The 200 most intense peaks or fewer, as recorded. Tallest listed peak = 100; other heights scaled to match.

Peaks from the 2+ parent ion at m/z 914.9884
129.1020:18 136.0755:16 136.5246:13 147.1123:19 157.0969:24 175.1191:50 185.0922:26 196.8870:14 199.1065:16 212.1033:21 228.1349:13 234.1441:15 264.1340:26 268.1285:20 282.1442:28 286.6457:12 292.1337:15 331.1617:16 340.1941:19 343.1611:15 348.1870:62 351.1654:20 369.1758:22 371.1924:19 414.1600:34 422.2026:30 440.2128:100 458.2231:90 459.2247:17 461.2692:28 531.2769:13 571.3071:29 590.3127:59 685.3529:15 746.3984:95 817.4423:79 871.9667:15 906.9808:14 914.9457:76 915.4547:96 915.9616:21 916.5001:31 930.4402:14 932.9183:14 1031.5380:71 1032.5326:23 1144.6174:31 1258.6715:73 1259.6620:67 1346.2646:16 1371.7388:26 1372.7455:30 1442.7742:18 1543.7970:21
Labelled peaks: y1 +K at 147.11, y2 +S at 234.14, y3 +N at 348.19, y4 +L at 461.27, y5 +E at 590.31, y7 +GV at 746.40, y8 +A at 817.44, y10 +DV at 1031.54, y11 +L at 1144.62, y12 +N at 1258.67, y13 +I at 1371.74, y14 +A at 1442.77, b2 +SP at 185.09, b5 +TTA at 458.22, b6 +I at 571.31, b7 +N at 685.35, y1-H2O at 129.10, y3-NH3 at 331.16, b3-H2O at 268.13, b4-H2O at 369.18, b5-H2O at 440.21, a2 at 157.10, int PT at 199.11, int IN at 228.13, int NLD at 343.16, int PTTA at 371.19, b5 iso1 at 459.22, y10 iso1 at 1032.53, y13 iso1 at 1372.75
Best candidate: SPTTAINLDVAGVELNSK
Posterior probability: 0.99
Mods: none
Monoisotopic mass: 1827.9578 Da
Mass error: +2.4 ppm
Share of listed intensity explained: 61%
Bond coverage: 13 of 17
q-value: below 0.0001
Source protein: Glutathione reductase (TRIADDRAFT_52087, B3RLQ8)
Protein positions: 272-289
Measured neutral mass: 1827.962 Da

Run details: Organism: Trichoplax sp. H2. Proteins were proteolysed with trypsin. Run on Q Exactive, fragmented with HCD.